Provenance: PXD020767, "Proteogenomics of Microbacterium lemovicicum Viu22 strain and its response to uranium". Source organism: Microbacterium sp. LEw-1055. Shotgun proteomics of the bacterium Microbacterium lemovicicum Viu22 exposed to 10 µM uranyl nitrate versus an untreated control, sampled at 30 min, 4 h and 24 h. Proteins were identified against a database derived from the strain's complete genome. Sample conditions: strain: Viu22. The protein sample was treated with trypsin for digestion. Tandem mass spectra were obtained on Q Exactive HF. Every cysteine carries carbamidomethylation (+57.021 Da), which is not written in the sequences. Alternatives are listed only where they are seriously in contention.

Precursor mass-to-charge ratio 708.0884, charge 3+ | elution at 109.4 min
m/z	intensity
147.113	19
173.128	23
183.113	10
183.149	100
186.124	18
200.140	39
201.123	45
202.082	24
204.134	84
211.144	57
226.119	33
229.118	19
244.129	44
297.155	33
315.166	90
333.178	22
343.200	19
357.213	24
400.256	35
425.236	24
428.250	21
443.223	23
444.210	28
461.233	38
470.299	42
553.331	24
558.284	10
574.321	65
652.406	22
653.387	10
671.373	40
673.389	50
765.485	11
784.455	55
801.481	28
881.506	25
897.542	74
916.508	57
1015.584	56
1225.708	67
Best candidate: ISNIKDLLPIVDKVIQEGK (confident, 99%)
Theoretical neutral mass: 2121.2409 Da
Mass error: +1.2 ppm
Bonds covered: 15 of 18
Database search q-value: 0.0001
Order not shown by the fragments: I1-S2, K5-D6, P9-I10
Fragment ions:
147.113,y1
173.128,a2
183.113,b2-H2O
183.149,LP-CO internal
186.124,y2-H2O
201.123,b2
202.082,SN internal
204.134,y2
211.144,LP internal
229.118,DL internal
244.129,KD internal
297.155,b3-H2O
315.166,b3
333.178,y3
343.200,VDK internal
357.213,IKD internal
400.256,a4
425.236,PIVD internal
428.250,b4
443.223,y4-H2O
444.210,y4-NH3
461.233,y4
470.299,IKDL internal
553.331,PIVDK internal
574.321,y5
652.406,PIVDKV internal
671.373,b6
673.389,y6
784.455,b7
801.481,y7
897.542,b8
916.508,y8
1015.584,y9
1225.708,y11